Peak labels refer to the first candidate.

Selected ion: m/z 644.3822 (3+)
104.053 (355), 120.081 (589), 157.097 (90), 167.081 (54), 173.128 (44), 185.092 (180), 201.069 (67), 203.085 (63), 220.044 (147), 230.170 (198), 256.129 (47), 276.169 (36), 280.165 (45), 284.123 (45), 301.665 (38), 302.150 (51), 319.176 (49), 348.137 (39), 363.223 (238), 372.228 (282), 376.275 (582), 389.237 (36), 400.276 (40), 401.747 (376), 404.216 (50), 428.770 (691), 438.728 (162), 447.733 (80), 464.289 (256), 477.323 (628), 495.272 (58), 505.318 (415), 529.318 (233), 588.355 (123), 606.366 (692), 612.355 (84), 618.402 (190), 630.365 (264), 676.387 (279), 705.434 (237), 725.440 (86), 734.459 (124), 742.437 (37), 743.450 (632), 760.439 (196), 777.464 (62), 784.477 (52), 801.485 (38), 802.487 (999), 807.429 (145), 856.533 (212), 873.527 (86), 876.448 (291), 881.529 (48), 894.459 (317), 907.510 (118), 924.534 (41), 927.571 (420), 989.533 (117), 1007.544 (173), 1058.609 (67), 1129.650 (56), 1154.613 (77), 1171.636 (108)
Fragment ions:
802.487	y5+
743.450	b5+
376.275	y1+
927.571	b7+
505.318	y2+
401.747	y5++
104.053	imm(M)
630.365	b4+
705.434	y4+
529.318	b3+
856.533	b6+
230.170	intact tag
618.402	y3+
185.092	PS internal
157.097	PS-CO internal
725.440	b5-H2O+
873.527	y6+
612.355	b4-H2O+
1058.609	b8+
203.085	AM internal
1129.650	b9+
167.081	PS-H2O internal
784.477	y5-H2O+
256.129	APS internal
Proposed peptide: [TMT6plex]-DLATILAMAPSIEK[TMT6plex]
ID confidence: almost certain

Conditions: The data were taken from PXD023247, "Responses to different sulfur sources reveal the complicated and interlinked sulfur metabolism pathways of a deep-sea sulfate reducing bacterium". Source species: Oceanidesulfovibrio marinus. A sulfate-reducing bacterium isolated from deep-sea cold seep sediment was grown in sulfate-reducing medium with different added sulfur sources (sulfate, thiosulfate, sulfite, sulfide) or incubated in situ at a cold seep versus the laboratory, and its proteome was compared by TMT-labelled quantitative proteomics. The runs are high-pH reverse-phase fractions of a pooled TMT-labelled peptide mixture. The protein sample was treated with trypsin for digestion. MS2 spectra: HCD, acquired on Q Exactive Plus.